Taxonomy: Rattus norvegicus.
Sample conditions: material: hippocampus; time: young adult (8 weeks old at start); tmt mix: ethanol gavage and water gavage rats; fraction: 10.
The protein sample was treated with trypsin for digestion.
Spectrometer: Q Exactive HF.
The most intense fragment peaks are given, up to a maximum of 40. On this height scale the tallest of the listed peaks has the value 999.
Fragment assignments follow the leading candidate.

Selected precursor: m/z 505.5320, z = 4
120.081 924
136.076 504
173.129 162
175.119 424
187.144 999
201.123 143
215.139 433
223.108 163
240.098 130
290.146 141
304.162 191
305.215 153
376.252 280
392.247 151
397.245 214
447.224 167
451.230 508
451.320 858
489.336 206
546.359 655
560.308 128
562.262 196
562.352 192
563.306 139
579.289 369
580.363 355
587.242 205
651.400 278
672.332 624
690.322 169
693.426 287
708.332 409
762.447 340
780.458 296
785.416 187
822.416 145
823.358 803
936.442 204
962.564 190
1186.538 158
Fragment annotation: {"120.081": "imm F", "305.215": "whole tag", "376.252": "b1", "451.320": "y1", "489.336": "b2", "546.359": "b3", "562.352": "y2-H2O", "580.363": "y2", "651.400": "y3", "693.426": "b4", "762.447": "b5-H2O", "780.458": "b5", "962.564": "b7-H2O"}
Rank 1: [TMTpro]-ALGFSISMEQAEK[TMTpro] - almost certain
Modifications: a TMTpro tag on the N-terminus and a TMTpro tag on K13
Formula: C77[13C]14H149N17[15N]4O27S
Precursor error: -0.7 ppm
Share of listed intensity explained: 38%
Cleavages seen: 8 of 12
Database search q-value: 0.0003
Observed mass: 2018.099 Da
Stretches of unproven order: I6-Q10